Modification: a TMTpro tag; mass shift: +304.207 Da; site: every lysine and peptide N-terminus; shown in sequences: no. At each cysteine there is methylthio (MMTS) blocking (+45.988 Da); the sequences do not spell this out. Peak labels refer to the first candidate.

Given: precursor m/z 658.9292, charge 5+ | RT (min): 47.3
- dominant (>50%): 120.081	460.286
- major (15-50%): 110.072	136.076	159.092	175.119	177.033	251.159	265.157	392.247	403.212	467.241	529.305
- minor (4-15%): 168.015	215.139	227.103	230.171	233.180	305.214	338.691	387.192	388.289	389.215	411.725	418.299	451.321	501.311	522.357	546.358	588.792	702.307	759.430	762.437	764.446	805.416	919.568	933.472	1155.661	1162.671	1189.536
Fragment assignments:
m/z 175.119: y1 +R
m/z 919.568: y5
m/z 460.286: y5²⁺
m/z 392.247: b1 +S
m/z 529.305: b2 +H
m/z 265.157: b2²⁺
m/z 338.691: b3²⁺ +F
m/z 805.416: b4 +E
m/z 403.212: b4²⁺
m/z 933.472: b5 +Q
m/z 467.241: b5²⁺
m/z 588.792: b7²⁺ +WG
m/z 759.430: y10-H2O²⁺
m/z 501.311: a2
m/z 215.139: int TL
m/z 110.072: immonium H
m/z 120.081: immonium F
m/z 159.092: immonium W
m/z 305.214: whole tag
Assignment: SHFEQWGTLTDCVVM[Oxidation]RDPNTKR
Estimated confidence: 90%
Lower-ranked matches: none close
Elemental formula: C129[13C]14H226N36[15N]4O42S3; Theoretical neutral mass: 3289.6292 Da; Precursor mass error: -5.9 ppm; Backbone bonds with an ion: 8 of 21; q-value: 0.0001; Residues whose order the peaks leave open: W6-G7, T8-D17, P18-K21

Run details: Organism of origin: Homo sapiens. Sample details: strain: LNCaP; material: nuclear lysate. Digested with trypsin. The fragmentation method was HCD, and the measurements were made on Orbitrap Exploris 480.